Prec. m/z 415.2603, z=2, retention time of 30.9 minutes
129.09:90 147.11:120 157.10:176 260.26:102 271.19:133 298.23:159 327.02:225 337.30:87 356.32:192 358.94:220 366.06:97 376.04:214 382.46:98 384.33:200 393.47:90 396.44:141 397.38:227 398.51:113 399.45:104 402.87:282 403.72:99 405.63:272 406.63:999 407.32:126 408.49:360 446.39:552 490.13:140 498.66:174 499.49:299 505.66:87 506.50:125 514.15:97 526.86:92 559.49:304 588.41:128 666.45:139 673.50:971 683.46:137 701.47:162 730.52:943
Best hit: VGNISVIK
Estimated confidence: firm
Modified residues: none
Calculated monoisotopic mass: 828.5069 Da
Protein match: Alanine--tRNA ligase (CD630_21630, Q185V2)
Residues: 294-301
Species: Clostridioides difficile
Precursor neutral mass: 828.506 Da
Order not shown by the fragments: S5-V6
Peaks accounted for: 406.63 -> parent-H2O++, 673.50 -> y6+, 730.52 -> y7+, 446.39 -> y4+, 559.49 -> y5+, 384.33 -> b4+, 356.32 -> a4+, 157.10 -> b2+, 666.45 -> b7-NH3+, 683.46 -> b7+, 271.19 -> b3+, 147.11 -> y1+, 260.26 -> y2+, 129.09 -> a2+ or y1-H2O+, 337.30 -> y6++

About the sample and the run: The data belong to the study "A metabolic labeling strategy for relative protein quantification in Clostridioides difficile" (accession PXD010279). This sample is of Clostridioides difficile 630 origin. Sample conditions: strain: 630Δerm; material: cells; extract: cytosolic protein fraction; medium: brain heart infusion (BHI) complex medium; time: late exponential phase; internal standard: 15N-labelled cells grown on 15N-CDCM. The peptides result from digestion with trypsin. Acquisition: CID on LTQ Orbitrap Velos. Fragment masses are of low resolution, good to about 0.5 m/z.